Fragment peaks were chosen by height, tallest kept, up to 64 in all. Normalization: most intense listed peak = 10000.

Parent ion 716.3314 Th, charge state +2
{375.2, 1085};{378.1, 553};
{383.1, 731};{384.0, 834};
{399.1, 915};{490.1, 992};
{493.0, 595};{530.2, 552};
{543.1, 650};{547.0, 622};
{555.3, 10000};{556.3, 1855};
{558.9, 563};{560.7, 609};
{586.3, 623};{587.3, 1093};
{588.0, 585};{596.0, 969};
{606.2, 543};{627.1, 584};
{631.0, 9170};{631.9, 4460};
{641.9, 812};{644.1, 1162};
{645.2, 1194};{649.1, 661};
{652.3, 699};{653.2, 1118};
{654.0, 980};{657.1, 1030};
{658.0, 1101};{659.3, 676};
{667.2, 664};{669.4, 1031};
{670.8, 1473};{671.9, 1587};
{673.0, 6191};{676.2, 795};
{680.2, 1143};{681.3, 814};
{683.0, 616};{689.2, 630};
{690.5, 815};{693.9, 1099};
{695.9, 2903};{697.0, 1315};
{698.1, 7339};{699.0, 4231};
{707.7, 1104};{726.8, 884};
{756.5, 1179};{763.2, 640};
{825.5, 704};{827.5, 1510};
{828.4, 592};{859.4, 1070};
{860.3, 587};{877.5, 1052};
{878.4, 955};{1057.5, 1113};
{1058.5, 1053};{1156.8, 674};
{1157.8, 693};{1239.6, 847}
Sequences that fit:
  M(ox)QVDDASNPPSVR (prob. 99%)
Calculated mass: 1430.6460 Da
Matched intensity: 28%
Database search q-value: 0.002
Fragment ions:
{375.2, 1085} = b3;{378.1, 553} = ?;
{383.1, 731} = ?;{384.0, 834} = ?;
{399.1, 915} = ?;{490.1, 992} = b4;
{493.0, 595} = ?;{530.2, 552} = ?;
{543.1, 650} = ?;{547.0, 622} = ?;
{555.3, 10000} = y5;{556.3, 1855} = y5 isotope;
{558.9, 563} = ?;{560.7, 609} = ?;
{586.3, 623} = ?;{587.3, 1093} = b5-H2O;
{588.0, 585} = ?;{596.0, 969} = ?;
{606.2, 543} = ?;{627.1, 584} = ?;
{631.0, 9170} = ?;{631.9, 4460} = ?;
{641.9, 812} = ?;{644.1, 1162} = ?;
{645.2, 1194} = ?;{649.1, 661} = ?;
{652.3, 699} = y6-NH3;{653.2, 1118} = ?;
{654.0, 980} = ?;{657.1, 1030} = ?;
{658.0, 1101} = ?;{659.3, 676} = b6-NH3;
{667.2, 664} = ?;{669.4, 1031} = y6;
{670.8, 1473} = ?;{671.9, 1587} = ?;
{673.0, 6191} = ?;{676.2, 795} = b6;
{680.2, 1143} = ?;{681.3, 814} = ?;
{683.0, 616} = ?;{689.2, 630} = ?;
{690.5, 815} = ?;{693.9, 1099} = ?;
{695.9, 2903} = ?;{697.0, 1315} = ?;
{698.1, 7339} = ?;{699.0, 4231} = ?;
{707.7, 1104} = ?;{726.8, 884} = ?;
{756.5, 1179} = y7;{763.2, 640} = b7;
{825.5, 704} = ?;{827.5, 1510} = y8;
{828.4, 592} = y8 isotope;{859.4, 1070} = b8-H2O;
{860.3, 587} = ?;{877.5, 1052} = b8;
{878.4, 955} = ?;{1057.5, 1113} = y10;
{1058.5, 1053} = ?;{1156.8, 674} = ?;
{1157.8, 693} = ?;{1239.6, 847} = b12-H2O

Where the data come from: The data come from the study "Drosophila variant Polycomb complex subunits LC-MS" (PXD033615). Affinity purification mass spectrometry of crosslinked Polycomb complex subunits from Drosophila embryo nuclei was used to identify alternative PRC2 forms and variant PRC1 complexes. Tagged bait proteins were purified with BioTAP-XL tandem affinity purification or a split-tag approach that requires two subunits to be tagged at once. Conditions of this sample: organism: Drosophila melanogaster; material: embryo nuclear extract; time: 12 to 24 h embryos; treatment: bait Pcl; genotype: BioTAP-tagged transgenic line; method: BioTAP-XL affinity purification. The proteins were cleaved with trypsin. These are CID spectra. Fragment tolerance: 0.5 m/z.